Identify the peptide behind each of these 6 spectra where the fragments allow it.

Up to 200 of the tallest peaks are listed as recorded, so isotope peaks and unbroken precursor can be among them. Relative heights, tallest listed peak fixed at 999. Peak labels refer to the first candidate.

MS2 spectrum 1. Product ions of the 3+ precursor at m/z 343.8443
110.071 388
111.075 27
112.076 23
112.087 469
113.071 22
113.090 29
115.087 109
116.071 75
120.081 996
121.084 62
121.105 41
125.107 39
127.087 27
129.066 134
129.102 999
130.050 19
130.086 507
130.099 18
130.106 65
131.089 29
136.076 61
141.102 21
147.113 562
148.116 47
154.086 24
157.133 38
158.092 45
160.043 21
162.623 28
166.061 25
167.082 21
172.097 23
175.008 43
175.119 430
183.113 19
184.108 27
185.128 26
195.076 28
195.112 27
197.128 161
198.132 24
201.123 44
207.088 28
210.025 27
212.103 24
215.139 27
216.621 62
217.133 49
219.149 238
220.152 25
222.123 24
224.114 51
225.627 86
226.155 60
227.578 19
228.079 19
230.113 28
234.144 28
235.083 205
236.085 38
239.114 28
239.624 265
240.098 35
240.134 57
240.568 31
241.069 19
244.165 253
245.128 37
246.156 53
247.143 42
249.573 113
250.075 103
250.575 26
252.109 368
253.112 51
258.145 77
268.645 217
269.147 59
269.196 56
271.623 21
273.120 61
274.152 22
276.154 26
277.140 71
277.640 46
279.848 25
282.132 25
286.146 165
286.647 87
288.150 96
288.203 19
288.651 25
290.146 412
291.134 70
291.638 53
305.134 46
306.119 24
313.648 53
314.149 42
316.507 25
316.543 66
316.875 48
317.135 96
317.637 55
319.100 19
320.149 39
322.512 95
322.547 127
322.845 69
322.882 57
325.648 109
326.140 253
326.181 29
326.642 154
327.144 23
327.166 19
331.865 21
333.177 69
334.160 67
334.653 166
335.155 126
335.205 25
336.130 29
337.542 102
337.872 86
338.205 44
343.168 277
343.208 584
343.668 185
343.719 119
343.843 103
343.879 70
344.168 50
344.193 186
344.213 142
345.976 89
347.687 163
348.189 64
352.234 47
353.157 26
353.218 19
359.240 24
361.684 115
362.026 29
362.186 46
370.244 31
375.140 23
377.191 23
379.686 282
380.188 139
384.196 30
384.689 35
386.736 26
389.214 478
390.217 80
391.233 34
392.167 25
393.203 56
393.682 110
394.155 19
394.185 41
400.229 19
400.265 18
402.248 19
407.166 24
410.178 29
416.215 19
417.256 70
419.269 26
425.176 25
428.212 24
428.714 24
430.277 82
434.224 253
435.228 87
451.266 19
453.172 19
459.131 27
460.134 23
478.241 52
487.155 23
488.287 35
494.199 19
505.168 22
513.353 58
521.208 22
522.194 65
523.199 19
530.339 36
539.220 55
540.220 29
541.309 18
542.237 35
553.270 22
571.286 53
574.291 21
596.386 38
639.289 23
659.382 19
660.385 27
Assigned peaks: none
Proposed peptide: unknown

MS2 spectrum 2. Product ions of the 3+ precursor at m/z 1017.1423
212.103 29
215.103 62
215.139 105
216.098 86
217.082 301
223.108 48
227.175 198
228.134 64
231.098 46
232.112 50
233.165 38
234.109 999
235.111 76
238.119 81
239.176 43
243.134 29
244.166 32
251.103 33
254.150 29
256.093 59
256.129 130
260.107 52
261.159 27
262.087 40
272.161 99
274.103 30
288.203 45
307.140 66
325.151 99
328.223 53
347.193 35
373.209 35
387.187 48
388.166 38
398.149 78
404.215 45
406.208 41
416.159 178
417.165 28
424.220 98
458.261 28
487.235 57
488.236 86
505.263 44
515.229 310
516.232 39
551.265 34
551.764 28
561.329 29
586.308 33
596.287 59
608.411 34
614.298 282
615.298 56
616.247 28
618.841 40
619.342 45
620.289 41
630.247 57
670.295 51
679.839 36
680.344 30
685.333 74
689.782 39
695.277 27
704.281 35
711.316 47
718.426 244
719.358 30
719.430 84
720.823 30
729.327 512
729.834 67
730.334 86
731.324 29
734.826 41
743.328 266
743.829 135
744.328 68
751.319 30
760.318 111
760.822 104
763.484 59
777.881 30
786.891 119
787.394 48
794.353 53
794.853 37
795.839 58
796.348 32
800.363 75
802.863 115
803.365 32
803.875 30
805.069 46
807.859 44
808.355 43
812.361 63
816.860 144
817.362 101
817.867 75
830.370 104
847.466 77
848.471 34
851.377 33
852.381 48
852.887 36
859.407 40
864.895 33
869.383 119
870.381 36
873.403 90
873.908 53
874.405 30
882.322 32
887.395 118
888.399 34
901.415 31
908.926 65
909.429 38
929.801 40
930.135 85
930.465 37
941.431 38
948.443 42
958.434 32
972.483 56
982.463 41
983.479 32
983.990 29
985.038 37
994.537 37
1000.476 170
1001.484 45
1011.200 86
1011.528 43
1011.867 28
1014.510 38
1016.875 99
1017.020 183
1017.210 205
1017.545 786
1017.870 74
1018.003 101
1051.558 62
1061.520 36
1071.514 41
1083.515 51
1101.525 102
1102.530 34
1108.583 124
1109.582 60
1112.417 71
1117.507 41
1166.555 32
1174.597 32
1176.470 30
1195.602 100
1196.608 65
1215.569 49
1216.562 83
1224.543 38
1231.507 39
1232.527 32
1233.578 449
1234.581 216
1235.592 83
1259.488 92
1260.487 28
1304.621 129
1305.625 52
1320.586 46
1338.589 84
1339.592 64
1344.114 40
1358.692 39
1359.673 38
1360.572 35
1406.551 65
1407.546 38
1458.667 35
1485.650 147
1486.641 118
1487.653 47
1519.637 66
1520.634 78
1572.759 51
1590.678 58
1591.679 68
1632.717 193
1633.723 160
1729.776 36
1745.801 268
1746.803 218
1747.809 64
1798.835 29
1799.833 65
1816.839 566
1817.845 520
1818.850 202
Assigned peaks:
y2 +TN: 234.109
y3 +I: 347.193
y4 +G: 404.215
y5 +T: 505.263
y6 +D: 620.289
y7 +V: 719.358
y12: 1233.578
y13 +A: 1304.621
b2 +LI: 227.175
b3 +T: 328.223
b5 +EE: 586.308
b8 +NEE: 958.434
b10 +EH: 1224.543
b11 +N: 1338.589
b12 +F: 1485.650
b12^2: 743.328
b13 +F: 1632.717
b13^2: 816.860
b14 +L: 1745.801
b14^2: 873.403
b15 +A: 1816.839
b15^2: 908.926
b21^2: 1215.569
y2-H2O: 216.098
y2-NH3: 217.082
y4-NH3: 387.187
y5-NH3: 488.236
y12-NH3: 1216.562
b7-NH3: 812.361
b13-H2O^2: 807.859
b14-NH3^2: 864.895
b15-H2O: 1798.835
b16-H2O^2: 948.443
VD internal: 215.103
IT internal: 215.139
TE internal: 231.098
C[Carbamidomethyl]V-CO internal: 232.112
FL-CO internal: 233.165
PGT-H2O internal: 238.119
TGI-H2O internal: 254.150
DTG-H2O internal: 256.093
PGT internal: 256.129
C[Carbamidomethyl]V internal: 260.107
FL internal: 261.159
TC[Carbamidomethyl] internal: 262.087
TGI internal: 272.161
DTG internal: 274.103
TGIT internal: 373.209
PGTC[Carbamidomethyl] internal: 416.159
PGTC[Carbamidomethyl]V internal: 515.229
PGTC[Carbamidomethyl]VV internal: 614.298
y2 iso1: 235.111
PGTC[Carbamidomethyl] internal iso1: 417.165
PGTC[Carbamidomethyl]V internal iso1: 516.232
PGTC[Carbamidomethyl]VV internal iso1: 615.298
b12^2 iso1: 743.829
b12^2 iso2: 744.328
b13-H2O^2 iso1: 808.355
b13^2 iso1: 817.362
b13^2 iso2: 817.867
b14^2 iso1: 873.908
b14^2 iso2: 874.405
b15^2 iso1: 909.429
y12 iso1: 1234.581
y12 iso2: 1235.592
y13 iso1: 1305.625
b11 iso1: 1339.592
b12 iso1: 1486.641
b12 iso2: 1487.653
b13 iso1: 1633.723
b14 iso1: 1746.803
b14 iso2: 1747.809
b15 iso1: 1817.845
b15 iso2: 1818.850
Proposed peptide: LITEENEEEHNFFLAPGTC[Carbamidomethyl]VVDTGITN - strong, 90%
PTMs: carbamidomethylation on C19; Formula: C132H201N33O48S; Precursor mass error: +0.9 ppm; Specificity: one end was not made by the enzyme

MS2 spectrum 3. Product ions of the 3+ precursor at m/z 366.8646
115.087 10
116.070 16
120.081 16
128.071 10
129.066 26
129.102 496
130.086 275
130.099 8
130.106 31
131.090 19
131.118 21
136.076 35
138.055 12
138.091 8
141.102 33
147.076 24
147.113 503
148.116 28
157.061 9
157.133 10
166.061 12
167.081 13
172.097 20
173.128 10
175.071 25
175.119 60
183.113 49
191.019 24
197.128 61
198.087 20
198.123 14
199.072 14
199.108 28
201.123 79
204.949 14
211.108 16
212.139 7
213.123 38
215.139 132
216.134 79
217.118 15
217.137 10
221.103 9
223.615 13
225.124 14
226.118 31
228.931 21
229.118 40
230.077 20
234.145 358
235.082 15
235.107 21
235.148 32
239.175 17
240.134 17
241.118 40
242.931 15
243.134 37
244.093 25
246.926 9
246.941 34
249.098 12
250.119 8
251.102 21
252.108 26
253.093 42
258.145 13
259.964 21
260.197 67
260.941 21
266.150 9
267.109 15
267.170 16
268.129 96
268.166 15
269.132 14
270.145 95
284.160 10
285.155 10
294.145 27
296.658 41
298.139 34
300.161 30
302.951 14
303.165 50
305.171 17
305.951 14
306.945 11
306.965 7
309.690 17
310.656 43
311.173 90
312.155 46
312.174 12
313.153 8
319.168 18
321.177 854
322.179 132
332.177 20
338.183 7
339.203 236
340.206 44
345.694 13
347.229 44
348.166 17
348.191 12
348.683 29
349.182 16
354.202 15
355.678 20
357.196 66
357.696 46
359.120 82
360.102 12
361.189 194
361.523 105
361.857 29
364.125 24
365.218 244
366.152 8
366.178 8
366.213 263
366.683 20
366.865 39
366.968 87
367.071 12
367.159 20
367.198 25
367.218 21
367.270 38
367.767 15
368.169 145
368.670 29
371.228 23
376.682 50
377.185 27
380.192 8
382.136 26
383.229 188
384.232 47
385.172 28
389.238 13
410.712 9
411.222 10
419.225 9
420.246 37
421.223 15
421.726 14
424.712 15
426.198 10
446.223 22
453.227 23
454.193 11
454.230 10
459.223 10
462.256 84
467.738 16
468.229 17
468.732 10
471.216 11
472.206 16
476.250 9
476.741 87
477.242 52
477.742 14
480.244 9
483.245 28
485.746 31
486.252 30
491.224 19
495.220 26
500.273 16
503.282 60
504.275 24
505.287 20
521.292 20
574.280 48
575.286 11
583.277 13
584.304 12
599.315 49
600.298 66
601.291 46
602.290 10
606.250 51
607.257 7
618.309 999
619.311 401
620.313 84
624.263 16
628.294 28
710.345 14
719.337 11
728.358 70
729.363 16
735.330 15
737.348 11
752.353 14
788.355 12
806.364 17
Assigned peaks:
y1 +K: 147.113
y2 +L: 260.197
y3 +E[Dehydrated]: 371.228
y4 +E: 500.273
y8^2: 485.746
b5: 599.315
b5^2: 300.161
b6 +E: 728.358
b8^2 +E[Dehydrated]L: 476.741
y1-H2O: 129.102
y1-NH3: 130.086
y3-NH3: 354.202
y4-NH3: 483.245
b2-NH3: 226.118
b4-NH3^2: 235.107
b6-H2O: 710.345
b6-H2O^2: 355.678
b8-H2O^2: 467.738
prec-NH3^3: 361.189
prec^3: 366.865
y1-H2O iso1: 130.106
y1-NH3 iso1: 131.090
y1 iso1: 148.116
prec-NH3^3 iso1: 361.523
prec-NH3^3 iso2: 361.857
b8^2 iso1: 477.242
b8^2 iso2: 477.742
y8^2 iso1: 486.252
b6 iso1: 729.363
Proposed peptide: KNNEIEE[Dehydrated]LK - moderate, 65%; alternatively KNNEIE[Dehydrated]ELK - very weak, 25%
The site of the modification is ambiguous.

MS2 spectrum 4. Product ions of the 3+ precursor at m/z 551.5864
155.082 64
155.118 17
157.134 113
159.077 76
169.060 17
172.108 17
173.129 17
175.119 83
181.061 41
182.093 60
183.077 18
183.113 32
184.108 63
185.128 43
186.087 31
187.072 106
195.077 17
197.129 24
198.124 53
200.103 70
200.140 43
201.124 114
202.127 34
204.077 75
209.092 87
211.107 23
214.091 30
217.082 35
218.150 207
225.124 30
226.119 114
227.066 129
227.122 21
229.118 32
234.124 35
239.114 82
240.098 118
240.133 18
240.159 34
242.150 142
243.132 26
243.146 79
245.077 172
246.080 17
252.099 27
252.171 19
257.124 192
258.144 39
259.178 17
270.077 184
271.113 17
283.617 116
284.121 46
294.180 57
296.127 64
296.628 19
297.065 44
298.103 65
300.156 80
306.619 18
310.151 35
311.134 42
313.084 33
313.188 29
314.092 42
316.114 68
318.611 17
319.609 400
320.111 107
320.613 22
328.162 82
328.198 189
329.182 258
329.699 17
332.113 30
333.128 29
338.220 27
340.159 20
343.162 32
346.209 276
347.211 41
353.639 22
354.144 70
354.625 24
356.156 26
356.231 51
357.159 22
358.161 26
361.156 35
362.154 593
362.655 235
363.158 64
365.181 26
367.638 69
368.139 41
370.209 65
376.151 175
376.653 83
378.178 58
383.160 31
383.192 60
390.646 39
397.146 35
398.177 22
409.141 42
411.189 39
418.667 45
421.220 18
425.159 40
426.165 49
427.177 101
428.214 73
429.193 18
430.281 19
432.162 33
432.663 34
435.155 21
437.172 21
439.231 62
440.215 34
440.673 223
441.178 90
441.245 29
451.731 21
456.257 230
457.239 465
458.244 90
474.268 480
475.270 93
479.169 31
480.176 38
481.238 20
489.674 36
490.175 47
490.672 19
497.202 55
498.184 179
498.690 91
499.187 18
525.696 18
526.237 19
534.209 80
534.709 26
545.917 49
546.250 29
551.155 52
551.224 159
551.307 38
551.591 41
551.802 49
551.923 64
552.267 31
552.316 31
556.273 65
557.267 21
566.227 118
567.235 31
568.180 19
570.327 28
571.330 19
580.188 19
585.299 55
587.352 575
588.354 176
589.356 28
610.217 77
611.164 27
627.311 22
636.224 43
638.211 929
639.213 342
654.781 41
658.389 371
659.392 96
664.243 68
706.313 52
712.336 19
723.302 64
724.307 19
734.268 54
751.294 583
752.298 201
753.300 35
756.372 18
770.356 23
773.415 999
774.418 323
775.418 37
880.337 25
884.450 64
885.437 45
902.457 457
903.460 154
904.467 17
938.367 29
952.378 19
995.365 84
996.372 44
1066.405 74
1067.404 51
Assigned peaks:
y2 +AK: 218.150
y3 +Q: 346.209
y4 +Q: 474.268
y5 +L: 587.352
y5^2: 294.180
y6 +A: 658.389
y6^2: 329.699
y7 +D: 773.415
y8 +E: 902.457
y8^2: 451.731
b2 +NK: 243.146
b3 +L: 356.231
b5 +ND[Cation:Fe]: 638.211
b5^2: 319.609
b6 +L: 751.294
b6^2: 376.151
b7 +E: 880.337
b7^2: 440.673
b8 +D: 995.365
b8^2: 498.184
b9 +A: 1066.405
y2-H2O: 200.140
y2-NH3: 201.124
y3-H2O: 328.198
y3-NH3: 329.182
y4-H2O: 456.257
y4-NH3: 457.239
y5-NH3: 570.327
y8-H2O: 884.450
y8-NH3: 885.437
b2-NH3: 226.119
b3-H2O: 338.220
b6-NH3: 734.268
b6-NH3^2: 367.638
b7-NH3^2: 432.162
b8-NH3^2: 489.674
a5: 610.217
a6: 723.302
prec-NH3^3: 545.917
prec^3: 551.591
AL-CO internal: 157.134
DA-CO internal: 159.077
QA-CO internal: 172.108
AL internal: 185.128
DA internal: 187.072
QA internal: 200.103
ED-CO internal: 217.082
LE-H2O internal: 225.124
ED-H2O internal: 227.066
LQ internal: 242.150
LE internal: 243.132
ED internal: 245.077
QQ internal: 257.124
EDA-H2O internal: 298.103
DAL internal: 300.156
ALQ internal: 313.188
EDA internal: 316.114
QQA internal: 328.162
LED internal: 358.161
LQQ internal: 370.209
DALQ internal: 428.214
ALQQ internal: 441.245
y2-NH3 iso1: 202.127
b2-NH3 iso1: 227.122
ED internal iso1: 246.080
b5^2 iso1: 320.111
b5^2 iso2: 320.613
y3 iso1: 347.211
b6-NH3^2 iso1: 368.139
b6^2 iso1: 376.653
b7-NH3^2 iso1: 432.663
b7^2 iso1: 441.178
y4-NH3 iso1: 458.244
y4 iso1: 475.270
b8^2 iso1: 498.690
b8^2 iso2: 499.187
prec-NH3^3 iso1: 546.250
prec^3 iso1: 551.923
y5-NH3 iso1: 571.330
y5 iso1: 588.354
y5 iso2: 589.356
b5 iso1: 639.213
y6 iso1: 659.392
a6 iso1: 724.307
b6 iso1: 752.298
b6 iso2: 753.300
y7 iso1: 774.418
y7 iso2: 775.418
y8 iso1: 903.460
y8 iso2: 904.467
b8 iso1: 996.372
b9 iso1: 1067.404
Proposed peptide: NKLNDLEDALQQAK + an iron(III) ion in place of three protons (+52.911 Da) (site open) - strong, 90%

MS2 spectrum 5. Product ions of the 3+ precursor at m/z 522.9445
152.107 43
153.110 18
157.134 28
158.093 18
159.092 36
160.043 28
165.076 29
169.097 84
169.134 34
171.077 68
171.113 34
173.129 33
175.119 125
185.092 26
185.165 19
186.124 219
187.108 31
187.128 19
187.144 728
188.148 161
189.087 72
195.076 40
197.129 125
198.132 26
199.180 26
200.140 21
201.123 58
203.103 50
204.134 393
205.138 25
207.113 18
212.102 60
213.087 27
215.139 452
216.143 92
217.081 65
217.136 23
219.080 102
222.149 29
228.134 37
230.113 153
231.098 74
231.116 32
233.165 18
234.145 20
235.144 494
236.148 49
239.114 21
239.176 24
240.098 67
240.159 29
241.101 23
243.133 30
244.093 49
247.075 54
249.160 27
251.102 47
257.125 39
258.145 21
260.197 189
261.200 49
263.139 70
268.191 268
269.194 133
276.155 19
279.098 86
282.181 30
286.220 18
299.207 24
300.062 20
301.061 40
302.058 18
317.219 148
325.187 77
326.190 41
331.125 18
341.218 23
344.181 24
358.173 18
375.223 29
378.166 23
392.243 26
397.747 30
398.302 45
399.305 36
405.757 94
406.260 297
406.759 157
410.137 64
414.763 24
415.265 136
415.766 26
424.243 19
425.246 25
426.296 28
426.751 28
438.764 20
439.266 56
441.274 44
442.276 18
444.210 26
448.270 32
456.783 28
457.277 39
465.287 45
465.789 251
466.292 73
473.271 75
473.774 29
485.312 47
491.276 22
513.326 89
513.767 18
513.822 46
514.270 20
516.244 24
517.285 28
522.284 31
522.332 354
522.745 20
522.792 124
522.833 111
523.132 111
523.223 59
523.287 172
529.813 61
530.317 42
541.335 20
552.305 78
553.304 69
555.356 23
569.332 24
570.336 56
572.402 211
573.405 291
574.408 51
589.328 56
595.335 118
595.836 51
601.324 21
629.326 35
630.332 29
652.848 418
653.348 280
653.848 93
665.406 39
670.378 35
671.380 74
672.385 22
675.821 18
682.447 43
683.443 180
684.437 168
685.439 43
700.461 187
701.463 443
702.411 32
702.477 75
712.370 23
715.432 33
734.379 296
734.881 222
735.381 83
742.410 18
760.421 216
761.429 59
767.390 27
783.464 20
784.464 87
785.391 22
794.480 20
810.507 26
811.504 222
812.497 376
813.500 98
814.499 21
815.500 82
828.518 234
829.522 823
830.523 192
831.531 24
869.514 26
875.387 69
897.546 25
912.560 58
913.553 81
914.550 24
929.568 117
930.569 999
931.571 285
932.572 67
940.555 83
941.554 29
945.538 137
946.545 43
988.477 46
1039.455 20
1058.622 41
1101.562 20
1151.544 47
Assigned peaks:
y2 +GK: 204.134
y3 +L: 317.219
y7: 760.421
y8 +K[Carbamidomethyl]: 945.538
y8^2: 473.271
y9 +L: 1058.622
y9^2: 529.813
y10^2 +M: 595.335
y11^2 +D: 652.848
y12^2 +Y: 734.379
b2 +VY: 263.139
b3 +D: 378.166
y2-H2O: 186.124
y2-NH3: 187.108
y3-H2O: 299.207
y7-H2O: 742.410
a2: 235.144
y2-H2O iso1: 187.128
y2 iso1: 205.138
a2 iso1: 236.148
y8^2 iso1: 473.774
y9^2 iso1: 530.317
y10^2 iso1: 595.836
y11^2 iso1: 653.348
y11^2 iso2: 653.848
y12^2 iso1: 734.881
y12^2 iso2: 735.381
y7 iso1: 761.429
y8 iso1: 946.545
Proposed peptide: VYDMLK[Carbamidomethyl]SENLLGK - moderate, 75%

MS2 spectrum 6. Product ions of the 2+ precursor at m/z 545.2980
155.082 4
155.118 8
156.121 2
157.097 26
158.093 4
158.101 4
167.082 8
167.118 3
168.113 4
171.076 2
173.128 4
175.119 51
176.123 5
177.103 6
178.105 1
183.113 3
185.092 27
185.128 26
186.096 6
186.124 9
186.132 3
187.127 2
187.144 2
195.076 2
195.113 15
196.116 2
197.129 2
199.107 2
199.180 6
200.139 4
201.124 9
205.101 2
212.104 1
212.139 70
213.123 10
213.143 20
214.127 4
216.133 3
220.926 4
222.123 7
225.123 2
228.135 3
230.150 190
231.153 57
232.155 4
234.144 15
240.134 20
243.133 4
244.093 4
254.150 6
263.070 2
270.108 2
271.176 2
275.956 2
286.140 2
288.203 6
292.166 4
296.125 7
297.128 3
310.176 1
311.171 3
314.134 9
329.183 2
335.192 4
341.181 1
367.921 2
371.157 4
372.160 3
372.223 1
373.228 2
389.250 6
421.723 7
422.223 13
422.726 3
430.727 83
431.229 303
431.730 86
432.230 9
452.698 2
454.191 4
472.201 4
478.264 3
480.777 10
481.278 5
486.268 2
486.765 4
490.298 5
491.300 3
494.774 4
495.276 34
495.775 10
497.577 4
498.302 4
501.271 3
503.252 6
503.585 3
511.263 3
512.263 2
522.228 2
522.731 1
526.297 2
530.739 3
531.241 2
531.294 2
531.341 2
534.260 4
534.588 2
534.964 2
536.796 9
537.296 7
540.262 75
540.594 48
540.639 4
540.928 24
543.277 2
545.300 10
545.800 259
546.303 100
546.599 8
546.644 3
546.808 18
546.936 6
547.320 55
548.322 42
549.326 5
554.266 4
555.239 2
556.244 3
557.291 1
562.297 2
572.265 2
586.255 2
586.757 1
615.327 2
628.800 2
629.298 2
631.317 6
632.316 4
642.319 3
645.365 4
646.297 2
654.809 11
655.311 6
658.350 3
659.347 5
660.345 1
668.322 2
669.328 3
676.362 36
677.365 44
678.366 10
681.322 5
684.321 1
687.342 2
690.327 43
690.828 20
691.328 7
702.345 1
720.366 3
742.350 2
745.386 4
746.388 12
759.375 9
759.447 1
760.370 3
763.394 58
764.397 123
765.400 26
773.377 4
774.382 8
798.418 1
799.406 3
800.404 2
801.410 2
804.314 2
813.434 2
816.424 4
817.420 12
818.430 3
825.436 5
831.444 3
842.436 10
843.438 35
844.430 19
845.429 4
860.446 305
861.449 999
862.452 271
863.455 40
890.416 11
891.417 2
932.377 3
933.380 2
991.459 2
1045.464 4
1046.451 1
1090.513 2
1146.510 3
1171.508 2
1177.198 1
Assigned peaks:
y1 +R: 175.119
y2 +L: 288.203
y3 +T: 389.250
y4 +T: 490.298
y5 +G: 547.320
y6 +E: 676.362
y7 +S: 763.394
y8 +P: 860.446
y8^2: 430.727
y9^2 +K: 494.774
b2 +TK: 230.150
b5 +PSE: 543.277
y1-NH3: 158.093
y2-NH3: 271.176
y3-NH3: 372.223
y6-H2O: 658.350
y7-H2O: 745.386
y8-H2O: 842.436
y8-H2O^2: 421.723
b2-H2O: 212.139
b2-NH3: 213.123
b3-NH3: 310.176
b7-NH3: 684.321
prec^2: 545.300
PSE-H2O internal: 296.125
PSE internal: 314.134
PSEG internal: 371.157
PSEGT internal: 472.201
y1 iso1: 176.123
b2-H2O iso1: 213.143
b2 iso1: 231.153
b2 iso2: 232.155
PSE-H2O internal iso1: 297.128
y4 iso1: 491.300
Proposed peptide: TKPSEGTTLR - very strong, 99%
PTMs: none; Formula: C45H80N14O17; Precursor mass error: -1.0 ppm; Specificity: one end was not made by the enzyme

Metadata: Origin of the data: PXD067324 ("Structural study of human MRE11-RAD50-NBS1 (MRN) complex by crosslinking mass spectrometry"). Sample from Homo sapiens. Crosslinking mass spectrometry of purified recombinant human MRE11-RAD50-NBS1 (MRN) complex bound to DNA in the presence of ATM, to support cryo-EM structural models of DNA end sensing. One crosslinked gel sample was injected twice with two stepped collision energy settings. Enzymatic digestion was performed using trypsin. What were the spectra measured on? Orbitrap Exploris 480. Fragments with a clear isotope pattern were recalculated as singly charged ions.